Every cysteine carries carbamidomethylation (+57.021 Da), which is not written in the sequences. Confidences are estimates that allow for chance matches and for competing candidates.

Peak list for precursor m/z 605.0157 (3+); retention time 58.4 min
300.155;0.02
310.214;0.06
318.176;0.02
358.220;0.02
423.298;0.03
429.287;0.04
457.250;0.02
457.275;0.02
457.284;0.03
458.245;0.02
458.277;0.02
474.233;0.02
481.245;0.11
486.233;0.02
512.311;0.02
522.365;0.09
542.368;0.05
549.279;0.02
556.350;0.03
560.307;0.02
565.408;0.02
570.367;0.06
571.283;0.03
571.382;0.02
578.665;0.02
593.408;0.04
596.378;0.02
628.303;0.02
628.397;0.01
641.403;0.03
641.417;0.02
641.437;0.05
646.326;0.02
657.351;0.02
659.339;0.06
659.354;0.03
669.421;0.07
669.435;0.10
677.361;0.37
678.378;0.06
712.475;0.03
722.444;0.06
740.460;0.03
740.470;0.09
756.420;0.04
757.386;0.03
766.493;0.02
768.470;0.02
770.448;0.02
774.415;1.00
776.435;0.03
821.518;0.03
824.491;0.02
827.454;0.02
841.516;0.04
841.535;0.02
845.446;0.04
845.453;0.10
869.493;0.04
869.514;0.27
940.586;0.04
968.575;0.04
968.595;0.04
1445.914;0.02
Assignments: y3 +NGK 318.18, y4 +Y 481.25, y6 +PV 677.36, y7 +P 774.42, y8 +A 845.45, b4 457.28, b5 +L 570.37, b6 +V 669.44, b7 +A 740.47, b8 +E 869.51, b9 +V 968.58, y7-NH3 757.39, y15-NH3^2 776.44, a4 429.29, a5 542.37, a6 641.44, a7 712.48, a8 841.52, a9 940.59, VAE internal 300.16, PLV internal 310.21, PLVL internal 423.30, PVYN internal 474.23, PLVLV internal 522.37
Best candidate: FPLVLVAEVAPPVYNGK
Estimated confidence: 99%
Lower-ranked matches: none found
Modified residues: none; Molecular formula: C88H137N19O22; Intensity explained: 71%; Residues the ladder does not order: F1-V4, P12-V13, N15-K17

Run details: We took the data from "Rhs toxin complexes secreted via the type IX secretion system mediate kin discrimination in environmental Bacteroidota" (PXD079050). The sample was obtained from Chryseobacterium nematophagum. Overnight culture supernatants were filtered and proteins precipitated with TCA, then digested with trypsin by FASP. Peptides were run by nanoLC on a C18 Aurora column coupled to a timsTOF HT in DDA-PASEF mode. Recorded for this sample: material: culture supernatant (secreted proteins); time: overnight culture; extract: TCA precipitation. The sample was digested using trypsin. Acquisition was done on timsTOF HT.